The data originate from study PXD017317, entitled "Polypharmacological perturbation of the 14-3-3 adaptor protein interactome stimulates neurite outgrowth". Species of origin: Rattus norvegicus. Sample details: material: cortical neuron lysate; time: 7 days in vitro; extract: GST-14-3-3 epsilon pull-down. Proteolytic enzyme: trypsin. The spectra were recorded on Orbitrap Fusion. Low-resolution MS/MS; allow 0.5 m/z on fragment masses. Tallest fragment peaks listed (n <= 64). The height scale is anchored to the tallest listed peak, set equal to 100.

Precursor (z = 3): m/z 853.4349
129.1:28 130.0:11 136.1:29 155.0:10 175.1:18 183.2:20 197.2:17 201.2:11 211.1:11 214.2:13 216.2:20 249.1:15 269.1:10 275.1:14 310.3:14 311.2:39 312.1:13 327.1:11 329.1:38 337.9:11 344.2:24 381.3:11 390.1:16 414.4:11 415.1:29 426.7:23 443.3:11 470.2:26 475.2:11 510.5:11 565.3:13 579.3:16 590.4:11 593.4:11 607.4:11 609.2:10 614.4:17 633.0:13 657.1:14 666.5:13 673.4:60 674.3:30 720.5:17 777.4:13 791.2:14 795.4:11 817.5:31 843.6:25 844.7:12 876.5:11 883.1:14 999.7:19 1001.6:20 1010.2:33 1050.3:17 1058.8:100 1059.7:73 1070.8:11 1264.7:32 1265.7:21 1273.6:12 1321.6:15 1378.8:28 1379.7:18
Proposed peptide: LSQLPPTSSHMGGPPAGVGLPWSQR isolated at M+1 (85%); or none of these (15%)
Mods: none
Formula: C113H177N33O33S
Explained intensity: 43%
Source protein: IQ motif and Sec7 domain ArfGEF 2 (Iqsec2, A0A8I6GKX8)
Protein's organism: Rattus norvegicus
Measured neutral mass: 2557.283 Da (M+1 peak)
Order not shown by the fragments: L1-S2, P6-M11, P14-A16, G17-V18, G19-L20, P21-W22, S23-Q24
Identified fragments:
175.1  y1
183.2  b2-H2O
201.2  b2
311.2  b3-H2O
329.1  b3
390.1  y3
590.4  b11 2+
633.0  y12 2+
673.4  y5
674.3  y5 13C
843.6  y7
844.7  y7 13C
999.7  y9
1010.2  y20 2+
1058.8  y21 2+
1264.7  y12
1265.7  y12 13C
1321.6  y13
1378.8  y14
1379.7  y14 13C